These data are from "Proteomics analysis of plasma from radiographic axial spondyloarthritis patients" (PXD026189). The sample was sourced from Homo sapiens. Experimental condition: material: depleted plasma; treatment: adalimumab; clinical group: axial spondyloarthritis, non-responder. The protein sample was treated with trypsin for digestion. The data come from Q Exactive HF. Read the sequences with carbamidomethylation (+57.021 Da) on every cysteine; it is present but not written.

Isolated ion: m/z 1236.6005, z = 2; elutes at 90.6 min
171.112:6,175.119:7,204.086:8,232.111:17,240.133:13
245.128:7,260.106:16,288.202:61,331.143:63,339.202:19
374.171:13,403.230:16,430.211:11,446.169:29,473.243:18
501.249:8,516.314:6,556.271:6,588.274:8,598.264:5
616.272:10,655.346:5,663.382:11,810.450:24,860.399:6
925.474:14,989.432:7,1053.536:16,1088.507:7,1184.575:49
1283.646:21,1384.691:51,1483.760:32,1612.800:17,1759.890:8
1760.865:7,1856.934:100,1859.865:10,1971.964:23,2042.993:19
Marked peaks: y_1 (175.119); y_2 (288.202); y_3 (403.230); y_4 (516.314); y_5 (663.382); y_6 (810.450); y_7 (925.474); y_8 (1053.536); y_9 (1184.575); y_10 (1283.646); y_11 (1384.691); y_12 (1483.760); y_13 (1612.800); y_15 (1856.934); y_16 (1971.964); y_17 (2042.993); b_2 (171.112); b_3 (331.143); b_4 (430.211); b_5 (501.249); b_6 (616.272); b_8 (860.399); b_9 (989.432); b_10 (1088.507); b_6-H2O (598.264); internal-CV-CO (232.111); internal-PF (245.128); internal-CV (260.106); internal-PFE (374.171); internal-CVAD (446.169)
Peptide: GICVADPFEVTVMQDFFIDLR
Conf.: 0.99
Modified residues: only the fixed ones; Precursor mass error: -0.0 ppm; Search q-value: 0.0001; Organism: Homo sapiens